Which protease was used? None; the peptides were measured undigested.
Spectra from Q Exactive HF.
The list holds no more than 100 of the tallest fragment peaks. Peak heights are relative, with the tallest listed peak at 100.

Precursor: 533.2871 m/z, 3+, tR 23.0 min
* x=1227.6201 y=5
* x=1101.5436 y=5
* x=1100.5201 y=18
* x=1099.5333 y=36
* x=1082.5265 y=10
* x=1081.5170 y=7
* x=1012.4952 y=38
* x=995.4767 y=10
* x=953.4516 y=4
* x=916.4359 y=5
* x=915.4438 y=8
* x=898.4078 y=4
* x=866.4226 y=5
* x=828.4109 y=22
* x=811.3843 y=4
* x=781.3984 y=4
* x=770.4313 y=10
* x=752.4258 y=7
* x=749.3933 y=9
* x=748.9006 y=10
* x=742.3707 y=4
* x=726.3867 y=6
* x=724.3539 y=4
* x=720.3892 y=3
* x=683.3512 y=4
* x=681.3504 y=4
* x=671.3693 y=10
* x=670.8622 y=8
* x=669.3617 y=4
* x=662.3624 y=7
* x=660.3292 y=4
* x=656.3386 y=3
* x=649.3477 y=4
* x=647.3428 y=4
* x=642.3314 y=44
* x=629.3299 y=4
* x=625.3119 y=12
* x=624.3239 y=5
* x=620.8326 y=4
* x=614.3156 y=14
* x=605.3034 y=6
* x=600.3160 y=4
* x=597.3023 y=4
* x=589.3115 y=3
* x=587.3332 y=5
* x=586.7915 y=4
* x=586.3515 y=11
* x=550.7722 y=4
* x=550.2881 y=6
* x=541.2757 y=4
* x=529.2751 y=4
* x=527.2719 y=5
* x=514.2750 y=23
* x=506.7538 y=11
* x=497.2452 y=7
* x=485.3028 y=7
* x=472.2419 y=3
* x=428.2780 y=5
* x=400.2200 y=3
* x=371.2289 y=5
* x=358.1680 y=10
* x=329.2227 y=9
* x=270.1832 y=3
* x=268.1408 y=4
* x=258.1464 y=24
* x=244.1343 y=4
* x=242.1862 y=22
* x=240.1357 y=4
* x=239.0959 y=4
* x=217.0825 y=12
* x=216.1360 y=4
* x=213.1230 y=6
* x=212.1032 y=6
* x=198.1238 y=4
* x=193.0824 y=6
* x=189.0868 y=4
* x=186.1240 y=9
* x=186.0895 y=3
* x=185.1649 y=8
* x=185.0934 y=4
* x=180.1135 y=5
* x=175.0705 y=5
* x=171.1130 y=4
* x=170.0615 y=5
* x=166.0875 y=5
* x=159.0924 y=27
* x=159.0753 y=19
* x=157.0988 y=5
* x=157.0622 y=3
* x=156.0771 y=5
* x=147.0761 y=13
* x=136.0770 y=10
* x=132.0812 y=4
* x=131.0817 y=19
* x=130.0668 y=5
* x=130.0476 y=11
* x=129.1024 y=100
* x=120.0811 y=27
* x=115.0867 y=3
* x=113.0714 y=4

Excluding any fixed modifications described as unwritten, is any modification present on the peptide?
None to report.

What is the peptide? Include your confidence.
TGVIKSPSWQRPNQ
Reliability: very high
Other contenders: none in contention

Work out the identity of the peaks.
y1 at 147.08, y3 at 358.17, y4 at 514.28, y5 at 642.33, y6 at 828.41, y7 at 915.44, y8 at 1012.50, y8 2+ at 506.75, y9 at 1099.53, y10 at 1227.62, y10 2+ at 614.32, y11 2+ at 670.86, y12 2+ at 720.39, y13 2+ at 748.90, b2 at 159.08, b3 at 258.15, b4 at 371.23, b6 at 586.35, b8 at 770.43, b11 2+ at 620.83, b12 2+ at 669.36, b13 2+ at 726.39, y1-NH3 at 130.05, y4-NH3 at 497.25, y5-NH3 at 625.31, y6-NH3 at 811.38, y7-NH3 at 898.41, y8-NH3 at 995.48, y9-H2O at 1081.52, y10-H2O 2+ at 605.30, b3-H2O at 240.14, b8-H2O at 752.43, a2 at 131.08, internal-GV-CO at 129.10, internal-GV at 157.10, internal-SP at 185.09, internal-KS-H2O at 198.12, internal-PN at 212.10, internal-KS at 216.14, internal-IK at 242.19, internal-GVI at 270.18, internal-KSPS at 400.22, imm W at 159.09, y11 2+ isotope at 671.37

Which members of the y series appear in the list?
y1, y3, y4, y5, y6, y7, y8, y9, y10, y11, y12 and y13.